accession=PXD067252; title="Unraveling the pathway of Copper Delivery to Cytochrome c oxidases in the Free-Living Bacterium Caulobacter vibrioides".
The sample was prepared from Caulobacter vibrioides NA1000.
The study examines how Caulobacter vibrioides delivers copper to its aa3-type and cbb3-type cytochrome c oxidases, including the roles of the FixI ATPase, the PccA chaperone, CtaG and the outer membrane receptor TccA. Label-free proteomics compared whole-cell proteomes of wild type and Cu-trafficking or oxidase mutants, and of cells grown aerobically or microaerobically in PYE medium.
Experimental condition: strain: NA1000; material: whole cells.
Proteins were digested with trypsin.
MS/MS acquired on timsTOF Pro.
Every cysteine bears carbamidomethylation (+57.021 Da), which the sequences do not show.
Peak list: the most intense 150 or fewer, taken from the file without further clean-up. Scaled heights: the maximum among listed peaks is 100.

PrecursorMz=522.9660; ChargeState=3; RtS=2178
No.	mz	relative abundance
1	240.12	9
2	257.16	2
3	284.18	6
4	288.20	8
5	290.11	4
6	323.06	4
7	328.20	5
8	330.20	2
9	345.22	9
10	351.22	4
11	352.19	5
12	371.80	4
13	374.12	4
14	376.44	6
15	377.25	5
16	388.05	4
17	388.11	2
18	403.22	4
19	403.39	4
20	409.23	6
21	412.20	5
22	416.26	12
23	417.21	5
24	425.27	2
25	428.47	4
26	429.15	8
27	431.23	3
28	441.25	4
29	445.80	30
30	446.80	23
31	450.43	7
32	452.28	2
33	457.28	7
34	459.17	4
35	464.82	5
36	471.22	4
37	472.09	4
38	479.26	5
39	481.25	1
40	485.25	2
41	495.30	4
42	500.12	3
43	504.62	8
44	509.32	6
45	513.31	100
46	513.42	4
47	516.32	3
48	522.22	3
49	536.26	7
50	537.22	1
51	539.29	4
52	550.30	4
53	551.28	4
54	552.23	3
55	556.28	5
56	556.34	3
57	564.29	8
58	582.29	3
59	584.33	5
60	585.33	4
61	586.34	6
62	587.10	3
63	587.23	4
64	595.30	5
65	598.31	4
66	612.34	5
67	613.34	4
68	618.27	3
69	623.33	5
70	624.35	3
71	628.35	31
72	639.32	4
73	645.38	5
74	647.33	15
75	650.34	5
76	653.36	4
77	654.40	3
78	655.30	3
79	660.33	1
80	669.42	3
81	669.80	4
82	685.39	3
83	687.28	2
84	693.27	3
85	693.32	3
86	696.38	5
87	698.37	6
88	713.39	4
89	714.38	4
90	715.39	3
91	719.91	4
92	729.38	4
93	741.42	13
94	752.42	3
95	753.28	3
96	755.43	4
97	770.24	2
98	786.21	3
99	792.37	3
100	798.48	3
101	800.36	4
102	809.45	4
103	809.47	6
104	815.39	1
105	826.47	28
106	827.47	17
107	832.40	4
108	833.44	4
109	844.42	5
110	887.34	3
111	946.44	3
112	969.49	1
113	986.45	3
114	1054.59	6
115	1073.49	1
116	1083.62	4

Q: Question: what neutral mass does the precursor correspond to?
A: Neutral mass = 3 × (m/z − 1.00728) = 1565.876 Da.

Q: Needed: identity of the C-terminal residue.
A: That is arginine (R).

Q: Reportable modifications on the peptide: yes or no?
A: None to report.

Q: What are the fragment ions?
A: {"345.22": "y3", "416.26": "y4", "513.31": "y5", "257.16": "y5 2+", "628.35": "y6", "741.42": "y7", "612.34": "b6", "713.39": "b7", "826.47": "b8", "1054.59": "b10", "328.20": "y3-NH3", "481.25": "b5-H2O", "595.30": "b6-NH3", "809.45": "b8-NH3", "685.39": "a7", "798.48": "a8", "613.34": "b6 isotope", "827.47": "b8 isotope"}

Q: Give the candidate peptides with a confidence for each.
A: ASDKPITIIDPALGR, probability 99%